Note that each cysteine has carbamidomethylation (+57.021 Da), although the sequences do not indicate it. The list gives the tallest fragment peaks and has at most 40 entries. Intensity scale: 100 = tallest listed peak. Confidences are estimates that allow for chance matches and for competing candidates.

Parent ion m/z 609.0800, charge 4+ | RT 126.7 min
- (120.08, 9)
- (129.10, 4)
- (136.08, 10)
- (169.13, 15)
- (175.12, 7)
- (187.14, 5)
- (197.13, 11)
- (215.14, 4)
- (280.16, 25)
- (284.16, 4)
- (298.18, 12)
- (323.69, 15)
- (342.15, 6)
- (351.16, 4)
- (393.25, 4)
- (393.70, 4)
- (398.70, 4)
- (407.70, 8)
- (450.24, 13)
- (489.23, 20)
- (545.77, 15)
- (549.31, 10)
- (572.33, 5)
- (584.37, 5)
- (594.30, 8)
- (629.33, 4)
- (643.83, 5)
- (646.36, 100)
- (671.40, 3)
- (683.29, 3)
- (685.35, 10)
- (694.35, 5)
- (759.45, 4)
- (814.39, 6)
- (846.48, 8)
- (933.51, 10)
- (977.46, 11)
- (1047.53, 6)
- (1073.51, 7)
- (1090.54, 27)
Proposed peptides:
  [+43.0058]-HHGPQTLYLPVTLSSIPVFQR | 0.99
Modified residues: carbamylation on the N-terminus
Elemental formula: C112H173N31O30
Calculated monoisotopic mass: 2432.2965 Da
Error: -2.3 ppm
Intensity explained: 92%
Bonds covered: 14 of 20
Protein: Neutral alpha-glucosidase AB (GANAB, Q14697)
Residues: 785-805
Protein's organism: Homo sapiens
Measured neutral mass: 2432.291 Da
Explained peaks: 175.12 is y1; 450.24 is y3; 549.31 is y4; 646.36 is y5; 323.69 is y5++; 759.45 is y6; 846.48 is y7; 933.51 is y8; 351.16 is b6++; 814.39 is b7; 407.70 is b7++; 977.46 is b8; 489.23 is b8++; 1090.54 is b9; 545.77 is b9++; 594.30 is b10++; 643.83 is b11++; 694.35 is b12++; 629.33 is y5-NH3; 683.29 is b6-H2O; 342.15 is b6-H2O++; 398.70 is b7-H2O++; 1073.51 is b9-NH3; 685.35 is b12-H2O++; 169.13 is PV-CO internal; 187.14 is TL-CO internal; 197.13 is PV internal; 215.14 is TL internal; 280.16 is PVT-H2O internal; 298.18 is PVT internal; 120.08 is immonium F; 136.08 is immonium Y

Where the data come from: The sample was sourced from Homo sapiens. Enzyme used for proteolysis: trypsin. MS2 fragmentation method: HCD.